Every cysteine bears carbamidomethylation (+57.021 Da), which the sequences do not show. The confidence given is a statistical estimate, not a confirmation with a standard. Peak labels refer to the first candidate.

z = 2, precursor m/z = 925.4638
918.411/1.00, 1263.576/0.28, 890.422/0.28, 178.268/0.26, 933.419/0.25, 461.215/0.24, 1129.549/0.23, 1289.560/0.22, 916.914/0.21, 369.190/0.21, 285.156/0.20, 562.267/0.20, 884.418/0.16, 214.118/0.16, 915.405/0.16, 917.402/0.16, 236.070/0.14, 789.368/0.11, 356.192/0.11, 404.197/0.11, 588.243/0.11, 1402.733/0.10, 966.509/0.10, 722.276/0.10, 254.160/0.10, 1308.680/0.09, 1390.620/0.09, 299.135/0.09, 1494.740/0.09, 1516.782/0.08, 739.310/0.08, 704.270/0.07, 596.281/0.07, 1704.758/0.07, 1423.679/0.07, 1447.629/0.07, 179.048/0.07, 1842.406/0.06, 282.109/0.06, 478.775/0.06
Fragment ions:
mz,ion
179.05,y1+
214.12,b3+
236.07,y2+
285.16,b4+
356.19,b5+
884.42,b10+
966.51,y10+
1308.68,y13+
1494.74,y15+
Plausible peptides:
1. AAAAAADGERPGPGPLLVGC - high, 90%
Chemical formula: C78H128N24O26S; Calculated mass: 1848.9152 Da; Mass error: -1.2 ppm; Bond coverage: 7 of 19; Measured neutral mass: 1848.913 Da; Peptide ends: one end was not made by the enzyme

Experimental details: The material is from Mus musculus. Sample details: material: testis; time: 4 weeks postnatal; extract: 80S ribosome (monosome) proteins. Peptides were produced with trypsin as the protease. Which instrument and fragmentation? Orbitrap Fusion Lumos and HCD.